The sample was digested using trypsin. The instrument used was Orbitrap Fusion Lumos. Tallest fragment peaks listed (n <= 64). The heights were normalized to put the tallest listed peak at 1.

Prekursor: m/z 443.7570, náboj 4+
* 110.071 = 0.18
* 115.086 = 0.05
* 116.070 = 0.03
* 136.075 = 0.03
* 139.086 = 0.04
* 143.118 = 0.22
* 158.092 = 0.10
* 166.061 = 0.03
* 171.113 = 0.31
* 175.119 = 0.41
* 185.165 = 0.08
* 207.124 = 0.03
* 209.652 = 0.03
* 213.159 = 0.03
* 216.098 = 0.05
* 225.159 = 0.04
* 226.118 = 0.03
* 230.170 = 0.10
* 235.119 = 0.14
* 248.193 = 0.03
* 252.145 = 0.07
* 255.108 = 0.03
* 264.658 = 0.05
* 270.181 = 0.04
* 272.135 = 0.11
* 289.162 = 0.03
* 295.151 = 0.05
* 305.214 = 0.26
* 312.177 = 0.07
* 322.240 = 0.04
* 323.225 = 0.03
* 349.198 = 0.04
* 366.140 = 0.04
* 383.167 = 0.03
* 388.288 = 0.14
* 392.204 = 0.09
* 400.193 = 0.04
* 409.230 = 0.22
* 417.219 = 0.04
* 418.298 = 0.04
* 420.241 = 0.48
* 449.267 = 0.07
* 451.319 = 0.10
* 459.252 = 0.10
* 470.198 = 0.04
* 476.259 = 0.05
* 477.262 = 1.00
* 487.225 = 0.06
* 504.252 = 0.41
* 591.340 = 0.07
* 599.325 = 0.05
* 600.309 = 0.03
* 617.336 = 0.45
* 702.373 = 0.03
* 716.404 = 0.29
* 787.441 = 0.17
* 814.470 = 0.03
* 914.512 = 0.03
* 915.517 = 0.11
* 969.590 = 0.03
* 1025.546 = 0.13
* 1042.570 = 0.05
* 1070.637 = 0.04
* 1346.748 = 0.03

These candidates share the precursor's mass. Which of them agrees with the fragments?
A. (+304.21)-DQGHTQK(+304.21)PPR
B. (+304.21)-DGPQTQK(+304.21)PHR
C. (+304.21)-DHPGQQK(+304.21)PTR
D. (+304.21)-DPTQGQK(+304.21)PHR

B

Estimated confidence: firm, 99%
Fragment assignments: {"b2": 477.262, "b1": 420.241, "y1": 175.119, "whole tag": 305.214, "y3": 409.230, "immonium H": 110.071, "internal PH": 235.119, "y1-NH3": 158.092, "b2-H2O": 459.252, "y3-NH3": 392.204, "a2": 449.267, "y2": 312.177, "y7-NH3^2": 591.340, "y2-NH3": 295.151, "y6": 1070.637, "internal PH-CO": 207.124, "b7-NH3": 1346.748, "b4": 702.373, "y5": 969.590, "internal PQ": 226.118}